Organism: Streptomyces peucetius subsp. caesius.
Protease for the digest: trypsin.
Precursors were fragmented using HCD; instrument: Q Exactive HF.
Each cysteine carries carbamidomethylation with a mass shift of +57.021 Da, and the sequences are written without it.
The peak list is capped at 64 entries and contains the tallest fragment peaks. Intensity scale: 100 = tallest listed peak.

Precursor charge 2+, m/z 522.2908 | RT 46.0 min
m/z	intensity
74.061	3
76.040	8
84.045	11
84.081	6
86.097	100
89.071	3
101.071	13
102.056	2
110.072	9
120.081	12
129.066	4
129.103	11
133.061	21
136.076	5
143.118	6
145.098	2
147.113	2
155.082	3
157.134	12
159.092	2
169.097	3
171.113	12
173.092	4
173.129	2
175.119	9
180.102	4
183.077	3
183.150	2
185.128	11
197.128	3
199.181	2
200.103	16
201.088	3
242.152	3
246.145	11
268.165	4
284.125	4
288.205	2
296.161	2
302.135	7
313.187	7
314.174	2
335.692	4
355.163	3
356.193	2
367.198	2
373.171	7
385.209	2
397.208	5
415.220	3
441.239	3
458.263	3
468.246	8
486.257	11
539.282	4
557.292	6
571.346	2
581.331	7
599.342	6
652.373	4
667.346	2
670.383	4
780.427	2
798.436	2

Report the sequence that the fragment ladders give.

Given a precursor m/z of 522.2908 and a charge of 2+, the neutral mass equals 1042.567 Da.

y ladder, starting at 19.018 for water plus a proton, read from the C-terminus:
y1 76.040: +57.022 = G
y2 133.061: +57.021 = G
y3 246.145: +113.084 = L/I
Subtracting the last y ion from MH+: 797.43 = a gap that this step does not resolve

b series (read from the N-terminus; start 1.007, a proton):
b2 185.128: +184.121 = tentatively A + L/I, order unknown
b4 415.220: +230.092 = tentatively E + T, or M + V, order unknown
b5 486.257: +71.037 = A
b6 599.342: +113.085 = L/I
b7 670.383: +71.041 = A
b8 798.436: +128.053 = Q
MH+ less water exceeds the last b ion by 227.13, corresponding to tentatively A + R, or L/I + N, or Q + V, order unknown

These steps get as far as [gap 184.121][gap 230.092]ALAQLGG, leaving the gaps open. I and L are not distinguished.

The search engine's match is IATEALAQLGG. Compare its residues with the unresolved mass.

184.121: IA, 184.121 by calculation
230.092: TE, 230.090 by calculation
Whole peptide: calculated 1042.566 Da, measured 1042.567.

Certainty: confident, 99%
Labelled peaks:
86.10  imm. L/I
133.06  y2
200.10  internal AQ
101.07  imm. Q
157.13  a2
171.11  internal LG
246.15  y3
84.05  imm. E-H2O
486.26  b5
185.13  b2
468.25  b5-H2O
76.04  y1
313.19  internal LAQ
302.14  internal ATE
373.17  internal ATEA
581.33  b6-H2O
599.34  b6
143.12  internal LG-CO
397.21  b4-H2O
268.17  b3-H2O
670.38  b7
652.37  b7-H2O
173.09  internal AT
284.13  internal ATE-H2O
201.09  internal EA
458.26  a5
415.22  b4
74.06  imm. T
183.08  internal EA-H2O
155.08  internal AT-H2O
242.15  internal QL
780.43  b8-H2O
102.06  imm. E
356.19  y4-H2O
798.44  b8
314.17  internal EAL
296.16  internal EAL-H2O
145.10  internal AT-CO
571.35  a6
385.21  internal EALA